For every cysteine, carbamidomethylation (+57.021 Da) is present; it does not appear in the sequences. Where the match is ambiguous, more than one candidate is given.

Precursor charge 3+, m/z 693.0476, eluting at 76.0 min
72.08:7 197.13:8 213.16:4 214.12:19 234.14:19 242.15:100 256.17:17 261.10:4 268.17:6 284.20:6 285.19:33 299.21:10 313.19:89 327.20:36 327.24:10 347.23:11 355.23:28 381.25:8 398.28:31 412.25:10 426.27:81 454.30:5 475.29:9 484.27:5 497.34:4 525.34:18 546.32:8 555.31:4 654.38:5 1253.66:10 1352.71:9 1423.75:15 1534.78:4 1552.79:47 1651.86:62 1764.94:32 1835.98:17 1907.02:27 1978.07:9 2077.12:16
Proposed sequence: VAAALVEAVNHIDDIAGALSK
Assignment confidence: 0.99
Competing matches: none
Formula: C91H153N25O30 | Calculated mass: 2076.1215 Da | Error: -0.3 ppm | Share of listed intensity explained: 90% | Stretches of unproven order: V9-I15, G17-A18, S20-K21
Annotation:
234.14 y_2 +SK
347.23 y_3 +L
475.29 y_5 +GA
546.32 y_6 +A
1352.71 y_13
1423.75 y_14 +A
1552.79 y_15 +E
1651.86 y_16 +V
1764.94 y_17 +L
1835.98 y_18 +A
1907.02 y_19 +A
1978.07 y_20 +A
242.15 b_3 +VAA
313.19 b_4 +A
426.27 b_5 +L
525.34 b_6 +V
654.38 b_7 +E
1534.78 y_15-H2O
285.19 a_4
398.28 a_5
497.34 a_6
2077.12 prec
213.16 LV internal
214.12 VN internal
256.17 AAL internal
284.20 ALV internal
327.20 AAAL internal
355.23 AALV internal
72.08 immonium V

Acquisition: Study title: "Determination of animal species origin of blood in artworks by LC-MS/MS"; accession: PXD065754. Experimental condition: extract: tryptic peptide digest. Peptides were generated by digestion with trypsin. Mass spectrometer: timsTOF HT.